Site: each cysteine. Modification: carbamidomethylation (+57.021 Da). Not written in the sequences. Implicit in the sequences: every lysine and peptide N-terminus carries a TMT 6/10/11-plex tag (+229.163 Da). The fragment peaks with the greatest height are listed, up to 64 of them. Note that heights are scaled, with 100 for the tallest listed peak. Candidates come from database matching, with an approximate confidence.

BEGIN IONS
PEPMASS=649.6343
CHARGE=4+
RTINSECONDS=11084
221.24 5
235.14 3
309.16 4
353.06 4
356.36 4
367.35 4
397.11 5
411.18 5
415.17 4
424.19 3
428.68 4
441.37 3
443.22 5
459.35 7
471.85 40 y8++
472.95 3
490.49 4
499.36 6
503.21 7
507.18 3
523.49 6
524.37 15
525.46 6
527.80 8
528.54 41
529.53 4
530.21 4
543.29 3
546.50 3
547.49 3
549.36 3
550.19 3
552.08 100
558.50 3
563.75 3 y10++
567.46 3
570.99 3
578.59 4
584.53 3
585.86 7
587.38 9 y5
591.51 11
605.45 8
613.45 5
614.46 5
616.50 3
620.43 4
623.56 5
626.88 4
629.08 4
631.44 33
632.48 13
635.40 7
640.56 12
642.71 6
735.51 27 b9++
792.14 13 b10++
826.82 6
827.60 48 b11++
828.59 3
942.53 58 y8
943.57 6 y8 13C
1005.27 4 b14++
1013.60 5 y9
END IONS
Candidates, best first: {"FLKPLLIGELAPEEPSLDR": "99%"}
Mods: only the fixed ones | Molecular formula: C115[13C]8H201N25[15N]2O33 | Mass error: -0.3 ppm | Explained intensity: 33% | Backbone bonds with an ion: 4 of 18 | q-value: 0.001 | Protein: Acyl-CoA 6-desaturase (Fads2, Q9Z0R9) | Residues: 85-103 | Order not shown by the fragments: F1-E9, P12-E14, P15-R19

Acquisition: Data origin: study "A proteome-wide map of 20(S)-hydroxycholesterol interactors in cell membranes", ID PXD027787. In terms of species, the sample is from Mus musculus. Recorded for this sample: strain: NIH3T3; material: cell lysate; extract: biotinylated 20(S)-hydroxycholesterol probe pulldown; method: TMT10plex labelling, real-time search. The protein sample was treated with trypsin for digestion. Method used for fragmentation: CID. Fragment m/z values are accurate only to about 0.5.